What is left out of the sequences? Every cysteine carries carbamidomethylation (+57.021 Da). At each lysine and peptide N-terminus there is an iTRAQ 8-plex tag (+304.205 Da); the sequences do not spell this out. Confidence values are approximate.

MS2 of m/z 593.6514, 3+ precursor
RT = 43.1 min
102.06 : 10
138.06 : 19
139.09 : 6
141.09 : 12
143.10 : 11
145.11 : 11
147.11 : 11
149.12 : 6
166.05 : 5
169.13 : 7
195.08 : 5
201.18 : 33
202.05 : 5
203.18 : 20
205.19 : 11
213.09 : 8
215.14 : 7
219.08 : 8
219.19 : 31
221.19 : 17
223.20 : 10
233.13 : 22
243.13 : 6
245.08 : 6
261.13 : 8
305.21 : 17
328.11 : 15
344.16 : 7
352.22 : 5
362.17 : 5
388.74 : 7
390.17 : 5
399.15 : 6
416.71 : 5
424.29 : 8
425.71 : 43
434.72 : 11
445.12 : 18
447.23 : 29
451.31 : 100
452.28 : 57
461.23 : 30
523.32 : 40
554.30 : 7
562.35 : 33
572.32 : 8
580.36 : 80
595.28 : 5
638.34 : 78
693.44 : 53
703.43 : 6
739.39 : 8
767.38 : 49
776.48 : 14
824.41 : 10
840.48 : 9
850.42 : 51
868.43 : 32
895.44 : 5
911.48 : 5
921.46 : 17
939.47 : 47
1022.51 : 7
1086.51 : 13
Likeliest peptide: FADETAM[Oxidation]LEK
Certainty: 0.99
Calculated monoisotopic mass: 1777.9382 Da | Error: -3.3 ppm | Explained intensity: 64% | Cleavages seen: 9 of 9
Labelled peaks: 102.06 -> imm(E); 215.14 -> int LE-CO; 219.08 -> int AM[Oxidation]; 233.13 -> int M[Oxidation]L-CO; 243.13 -> int LE; 245.08 -> int DE; 261.13 -> int M[Oxidation]L; 305.21 -> whole tag; 390.17 -> int M[Oxidation]LE; 424.29 -> a1; 451.31 -> y1; 452.28 -> b1; 523.32 -> b2; 562.35 -> y2-H2O; 572.32 -> prec-CH4SO 3+; 580.36 -> y2; 638.34 -> b3; 693.44 -> y3; 739.39 -> a4; 767.38 -> b4; 776.48 -> y4-CH4SO; 840.48 -> y4; 850.42 -> b5-H2O; 868.43 -> b5; 911.48 -> a6; 921.46 -> b6-H2O; 939.47 -> b6; 1022.51 -> b7-CH4SO; 1086.51 -> b7

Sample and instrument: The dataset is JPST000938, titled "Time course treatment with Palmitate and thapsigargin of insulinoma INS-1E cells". Sample organism: Rattus rattus. Recorded for this sample: material: INS-1E insulinoma cells; strain: INS-1E. The digestion used trypsin. Fragmentation by HCD; spectra measured on LTQ Orbitrap Velos.